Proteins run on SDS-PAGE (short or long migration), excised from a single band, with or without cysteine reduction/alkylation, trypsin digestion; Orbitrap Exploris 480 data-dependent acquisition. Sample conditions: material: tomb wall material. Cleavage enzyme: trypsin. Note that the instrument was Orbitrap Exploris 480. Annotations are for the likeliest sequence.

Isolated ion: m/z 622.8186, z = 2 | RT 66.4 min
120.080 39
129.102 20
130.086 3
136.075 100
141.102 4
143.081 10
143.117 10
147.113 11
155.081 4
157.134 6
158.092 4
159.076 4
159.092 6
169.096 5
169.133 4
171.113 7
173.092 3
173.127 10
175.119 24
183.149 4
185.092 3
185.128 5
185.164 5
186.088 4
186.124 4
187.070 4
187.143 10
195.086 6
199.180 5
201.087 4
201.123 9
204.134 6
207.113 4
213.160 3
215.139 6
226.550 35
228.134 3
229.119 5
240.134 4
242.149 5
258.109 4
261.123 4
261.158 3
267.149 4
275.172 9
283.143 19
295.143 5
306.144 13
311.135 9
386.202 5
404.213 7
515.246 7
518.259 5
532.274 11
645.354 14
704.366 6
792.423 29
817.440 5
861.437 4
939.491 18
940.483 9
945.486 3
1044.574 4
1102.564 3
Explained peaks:
147.113  y1+ +K
204.134  y2+ +G
275.172  y3+ +A
404.213  y4+ +E
532.274  y5+ +Q
645.354  y6+ +I
792.423  y7+ +F
939.491  y8+ +F
143.081  b2+ +AA
306.144  b3+ +Y
129.102  y1-H2O+
130.086  y1-NH3+
186.124  y2-H2O+
386.202  y4-H2O+
515.246  y5-NH3+
173.092  int(EA-CO)
201.087  int(EA)
242.149  int(IQ)
258.109  int(QE)
261.158  int(FI)
267.149  int(FF-CO)
283.143  int(YF-CO)
295.143  int(FF)
311.135  int(YF)
518.259  int(FIQE)
120.080  imm(F)
136.075  imm(Y)
Ranking:
- AAYFFIQEAGK | 99%
Mods: none; Elemental formula: C60H85N13O16; Precursor error: -0.9 ppm; Backbone bonds with an ion: 9 of 10; Observed mass: 1243.623 Da; Order taken from the database: none